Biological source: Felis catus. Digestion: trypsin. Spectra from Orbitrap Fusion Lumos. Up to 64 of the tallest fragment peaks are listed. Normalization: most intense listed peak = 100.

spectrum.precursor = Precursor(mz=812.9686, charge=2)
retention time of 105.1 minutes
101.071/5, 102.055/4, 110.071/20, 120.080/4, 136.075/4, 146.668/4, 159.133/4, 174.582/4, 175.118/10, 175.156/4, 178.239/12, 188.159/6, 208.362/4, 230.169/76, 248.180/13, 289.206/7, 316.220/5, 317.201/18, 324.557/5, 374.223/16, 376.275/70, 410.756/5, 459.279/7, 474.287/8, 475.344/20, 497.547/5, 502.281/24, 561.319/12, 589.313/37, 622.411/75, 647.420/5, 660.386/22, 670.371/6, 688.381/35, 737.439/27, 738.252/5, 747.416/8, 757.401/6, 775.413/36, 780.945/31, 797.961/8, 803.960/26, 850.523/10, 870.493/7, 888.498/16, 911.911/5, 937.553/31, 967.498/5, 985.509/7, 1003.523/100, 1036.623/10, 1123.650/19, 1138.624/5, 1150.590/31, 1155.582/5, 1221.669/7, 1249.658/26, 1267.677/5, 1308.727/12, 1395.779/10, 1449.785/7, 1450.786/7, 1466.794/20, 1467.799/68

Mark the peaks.
| m/z | ion |
|---|---|
| 101.07 | imm(Q) |
| 120.08 | imm(F) |
| 230.17 | intact tag |
| 289.21 | a1 |
| 317.20 | b1 |
| 374.22 | b2 |
| 376.28 | y1 |
| 474.29 | a3 |
| 475.34 | y2 |
| 502.28 | b3 |
| 561.32 | a4 |
| 589.31 | b4 |
| 622.41 | y3 |
| 660.39 | a5 |
| 670.37 | b5-H2O |
| 688.38 | b5 |
| 737.44 | y4 |
| 747.42 | a6 |
| 757.40 | b6-H2O |
| 775.41 | b6 |
| 803.96 | parent-H2O^2 |
| 850.52 | y5 |
| 870.49 | b7-H2O |
| 888.50 | b7 |
| 937.55 | y6 |
| 985.51 | b8-H2O |
| 1003.52 | b8 |
| 1036.62 | y7 |
| 1123.65 | y8 |
| 1150.59 | b9 |
| 1221.67 | a10 |
| 1249.66 | b10 |
| 1308.73 | y10 |

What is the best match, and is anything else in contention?
[+229.1629]-SGQSVSLDFVK[+229.1629]
Chance of being right: 0.99

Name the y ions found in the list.
y1, y2, y3, y4, y5, y6, y7, y8 and y10.

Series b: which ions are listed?
b1, b2, b3, b4, b5, b6, b7, b8, b9 and b10.